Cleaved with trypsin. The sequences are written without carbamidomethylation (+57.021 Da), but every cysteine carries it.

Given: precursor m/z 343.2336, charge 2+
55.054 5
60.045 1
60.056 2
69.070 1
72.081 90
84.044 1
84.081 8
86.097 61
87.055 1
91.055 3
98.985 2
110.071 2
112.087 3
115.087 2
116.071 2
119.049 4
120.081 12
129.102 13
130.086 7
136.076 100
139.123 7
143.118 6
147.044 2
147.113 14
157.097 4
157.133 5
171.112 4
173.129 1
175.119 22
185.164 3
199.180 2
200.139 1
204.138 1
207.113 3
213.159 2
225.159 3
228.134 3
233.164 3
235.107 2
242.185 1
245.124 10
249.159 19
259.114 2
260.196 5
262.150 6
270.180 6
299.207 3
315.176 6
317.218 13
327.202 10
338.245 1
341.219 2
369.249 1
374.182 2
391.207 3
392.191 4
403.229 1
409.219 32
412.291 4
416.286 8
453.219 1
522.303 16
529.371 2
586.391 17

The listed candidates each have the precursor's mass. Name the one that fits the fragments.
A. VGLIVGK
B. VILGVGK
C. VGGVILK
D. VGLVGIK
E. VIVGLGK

(D)

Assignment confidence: very strong
Peak annotations:
* 72.081 = V immonium
* 86.097 = L/I immonium
* 586.391 = y6
* 147.113 = y1
* 129.102 = a2
* 317.218 = y3
* 327.202 = int GLVG
* 416.286 = y4
* 84.081 = K-NH3 immonium
* 130.086 = y1-NH3
* 270.180 = b3
* 143.118 = int GL-CO
* 260.196 = y2
* 157.097 = b2
* 171.112 = int GL
* 185.164 = int LV-CO
* 299.207 = y3-H2O
* 529.371 = y5
* 213.159 = int LV
* 242.185 = a3
* 369.249 = b4